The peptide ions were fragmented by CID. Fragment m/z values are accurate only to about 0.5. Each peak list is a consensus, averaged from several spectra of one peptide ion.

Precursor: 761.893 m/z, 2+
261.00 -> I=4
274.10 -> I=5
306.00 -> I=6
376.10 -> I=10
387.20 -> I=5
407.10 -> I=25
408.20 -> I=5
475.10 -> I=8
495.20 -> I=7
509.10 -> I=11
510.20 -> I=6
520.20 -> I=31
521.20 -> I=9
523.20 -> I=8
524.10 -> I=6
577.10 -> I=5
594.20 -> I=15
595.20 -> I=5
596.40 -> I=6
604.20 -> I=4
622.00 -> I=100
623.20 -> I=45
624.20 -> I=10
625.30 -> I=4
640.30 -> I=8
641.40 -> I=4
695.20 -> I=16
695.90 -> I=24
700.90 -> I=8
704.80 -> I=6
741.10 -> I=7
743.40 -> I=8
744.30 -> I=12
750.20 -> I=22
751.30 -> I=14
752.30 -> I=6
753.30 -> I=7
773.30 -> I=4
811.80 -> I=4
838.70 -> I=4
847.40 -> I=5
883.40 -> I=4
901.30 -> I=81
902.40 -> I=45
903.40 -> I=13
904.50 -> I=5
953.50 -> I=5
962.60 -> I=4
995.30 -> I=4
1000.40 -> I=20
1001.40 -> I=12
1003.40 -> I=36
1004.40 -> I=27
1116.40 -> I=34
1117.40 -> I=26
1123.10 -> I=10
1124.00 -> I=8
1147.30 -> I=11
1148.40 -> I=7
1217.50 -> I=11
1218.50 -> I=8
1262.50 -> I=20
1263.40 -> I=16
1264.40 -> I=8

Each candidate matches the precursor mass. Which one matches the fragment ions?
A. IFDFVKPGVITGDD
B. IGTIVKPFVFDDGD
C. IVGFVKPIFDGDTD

The peptide is IFDFVKPGVITGDD (A).

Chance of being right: 0.99
Labelled peaks: b5+ = 622.00; y9+ = 901.30; y9+ 13C = 902.40; b9+ = 1003.40; b10+ = 1116.40; y5+ = 520.20; b9+ 13C = 1004.40; b10+ 13C = 1117.40; y4+ = 407.10; b6+ = 750.20; y12+ = 1262.50; y10+ = 1000.40; b13++ = 695.20; y12+ 13C = 1263.40; a5+ = 594.20; y10+ 13C = 1001.40; b11+ = 1217.50; y11+ = 1147.30; b3+ = 376.10; y5+ 13C = 521.20; b4+ = 523.20; b11+ 13C = 1218.50; y11+ 13C = 1148.40; a4+ = 495.20; y3+ = 306.00; y4+ 13C = 408.20; b7+ = 847.40; y9-H2O+ = 883.40; y8+ = 773.30; b5-H2O+ = 604.20; b2+ = 261.00